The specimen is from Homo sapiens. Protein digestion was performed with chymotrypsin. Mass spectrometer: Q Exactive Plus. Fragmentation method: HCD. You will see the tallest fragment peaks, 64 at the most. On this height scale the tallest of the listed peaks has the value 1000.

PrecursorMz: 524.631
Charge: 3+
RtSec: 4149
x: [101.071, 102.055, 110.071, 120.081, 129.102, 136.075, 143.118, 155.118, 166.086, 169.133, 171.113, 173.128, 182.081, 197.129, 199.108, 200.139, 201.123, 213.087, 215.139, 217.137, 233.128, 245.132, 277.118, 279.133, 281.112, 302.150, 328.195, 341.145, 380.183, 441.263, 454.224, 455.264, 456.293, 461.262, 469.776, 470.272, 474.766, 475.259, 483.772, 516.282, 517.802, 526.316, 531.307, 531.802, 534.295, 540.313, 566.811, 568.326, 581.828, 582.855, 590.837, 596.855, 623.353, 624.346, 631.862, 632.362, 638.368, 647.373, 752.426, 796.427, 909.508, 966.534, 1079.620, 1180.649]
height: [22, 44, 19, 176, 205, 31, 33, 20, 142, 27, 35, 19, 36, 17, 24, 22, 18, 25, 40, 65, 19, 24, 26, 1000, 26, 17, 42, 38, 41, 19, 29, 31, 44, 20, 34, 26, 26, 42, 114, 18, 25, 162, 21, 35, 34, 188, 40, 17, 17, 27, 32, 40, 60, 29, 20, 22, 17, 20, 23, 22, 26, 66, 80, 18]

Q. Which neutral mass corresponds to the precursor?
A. Neutral mass: 1570.871 Da; formula: (m/z − 1.00728) × 3.

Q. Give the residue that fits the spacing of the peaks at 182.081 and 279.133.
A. The residue mass of proline (P) is 97.053, which matches the gap of 97.052.

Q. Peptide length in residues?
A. Its length is 15 residues.

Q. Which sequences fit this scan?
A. KAGAKPDQIGIITPY
Match probability: 0.99

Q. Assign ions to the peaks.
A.
101.071 → Q immonium
120.081 → b3-H2O++
136.075 → Y immonium
143.118 → int IG-CO
171.113 → int IG
182.081 → y1
197.129 → int IT-H2O
199.108 → int TP
200.139 → b2
213.087 → int PD
215.139 → int IT
279.133 → y2
328.195 → b4
341.145 → int PDQ
380.183 → y3
455.264 → b9++
456.293 → b5
474.766 → b10-H2O++
475.259 → y4-H2O
483.772 → b10++
531.307 → b11-H2O++
531.802 → b11-NH3++
540.313 → b11++
596.855 → b12++
638.368 → b13-H2O++
647.373 → b13++
796.427 → b8
909.508 → b9
966.534 → b10
1079.620 → b11

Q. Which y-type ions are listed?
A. y1, y2 and y3.

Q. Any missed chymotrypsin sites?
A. No missed sites.

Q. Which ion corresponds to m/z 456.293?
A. Ion b5 is the peak at m/z 456.293: the first 5 residues (KAGAK), charge 1+.

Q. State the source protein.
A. Regulator of nonsense transcripts 1 (UPF1, Q92900), residues 793 to 807.